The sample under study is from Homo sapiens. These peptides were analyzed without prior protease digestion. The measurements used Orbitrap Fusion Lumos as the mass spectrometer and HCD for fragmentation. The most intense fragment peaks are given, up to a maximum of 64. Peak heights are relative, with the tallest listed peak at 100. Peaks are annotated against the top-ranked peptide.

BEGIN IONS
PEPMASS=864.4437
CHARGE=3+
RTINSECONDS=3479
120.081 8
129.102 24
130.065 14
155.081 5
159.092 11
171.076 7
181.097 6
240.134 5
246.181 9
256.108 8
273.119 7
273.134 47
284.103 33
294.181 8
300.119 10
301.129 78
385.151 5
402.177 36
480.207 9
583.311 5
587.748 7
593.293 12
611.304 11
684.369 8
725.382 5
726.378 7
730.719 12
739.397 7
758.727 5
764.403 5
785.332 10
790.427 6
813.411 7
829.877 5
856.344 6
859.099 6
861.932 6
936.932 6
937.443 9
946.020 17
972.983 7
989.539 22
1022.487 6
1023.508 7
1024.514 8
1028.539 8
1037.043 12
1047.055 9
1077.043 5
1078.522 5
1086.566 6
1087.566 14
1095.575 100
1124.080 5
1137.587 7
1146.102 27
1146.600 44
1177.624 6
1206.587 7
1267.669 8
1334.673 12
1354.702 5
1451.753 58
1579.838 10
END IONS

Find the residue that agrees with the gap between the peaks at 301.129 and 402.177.
With a residue mass of 101.048, threonine (T) matches the gap of 101.048.

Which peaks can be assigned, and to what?
Imm-F 120.081
Imm-W 159.092
internal-PAA 240.134
y2 246.181
a2 273.134
b2-NH3 284.103
internal-PDS 300.119
b2 301.129
b3-NH3 385.151
b3 402.177
internal-PDSPTI 611.304
y5 684.369
y13(2+) 726.378
y20(3+) 730.719
y21(3+) 764.403
y14(2+) 790.427
y6 813.411
y17(2+) 946.020
y18(2+) 989.539
y8 1028.539
y19(2+) 1047.055
y20-H2O(2+) 1086.566
y20(2+) 1095.575
y21-NH3(2+) 1137.587
y21(2+) 1146.102
y21(2+) iso1 1146.600
y11 1267.669
y12 1354.702
y13 1451.753
y14 1579.838

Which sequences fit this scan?
NWTPDSPTIKPSPAASKEYFQKV
How sure: 99%